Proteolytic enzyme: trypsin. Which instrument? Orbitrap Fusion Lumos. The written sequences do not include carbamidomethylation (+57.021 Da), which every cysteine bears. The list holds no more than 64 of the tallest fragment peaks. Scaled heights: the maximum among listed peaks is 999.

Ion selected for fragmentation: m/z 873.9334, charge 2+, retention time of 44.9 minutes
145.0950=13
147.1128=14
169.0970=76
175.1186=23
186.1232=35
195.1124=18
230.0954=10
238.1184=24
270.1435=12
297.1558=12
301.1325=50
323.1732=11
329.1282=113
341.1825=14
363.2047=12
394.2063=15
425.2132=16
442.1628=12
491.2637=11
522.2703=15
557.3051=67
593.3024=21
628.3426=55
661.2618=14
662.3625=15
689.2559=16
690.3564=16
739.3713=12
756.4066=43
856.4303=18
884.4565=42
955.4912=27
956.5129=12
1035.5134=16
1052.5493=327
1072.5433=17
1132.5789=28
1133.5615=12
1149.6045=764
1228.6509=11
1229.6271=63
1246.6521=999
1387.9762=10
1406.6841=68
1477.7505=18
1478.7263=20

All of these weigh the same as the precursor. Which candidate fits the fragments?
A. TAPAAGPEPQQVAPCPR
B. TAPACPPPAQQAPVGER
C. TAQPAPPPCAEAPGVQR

It is B, TAPACPPPAQQAPVGER.

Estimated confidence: almost certain
Assigned peaks:
a(2): 145.0950
internal-AP: 169.0970
y(1): 175.1186
internal-PP: 195.1124
b(3): 270.1435
internal-PAQ: 297.1558
b(4)-H2O: 323.1732
internal-PAC: 329.1282
b(4): 341.1825
internal-PPPA: 363.2047
internal-PPAQ: 394.2063
internal-PAQQ: 425.2132
internal-PPPAQ: 491.2637
internal-PPAQQ: 522.2703
y(5): 557.3051
internal-PPAQQA: 593.3024
y(6): 628.3426
y(14) 2+: 739.3713
y(7): 756.4066
y(8): 884.4565
y(9): 955.4912
y(10)-NH3: 1035.5134
y(10): 1052.5493
y(11)-NH3: 1132.5789
y(11): 1149.6045
y(12)-H2O: 1228.6509
y(12)-NH3: 1229.6271
y(12): 1246.6521
y(13): 1406.6841
y(14): 1477.7505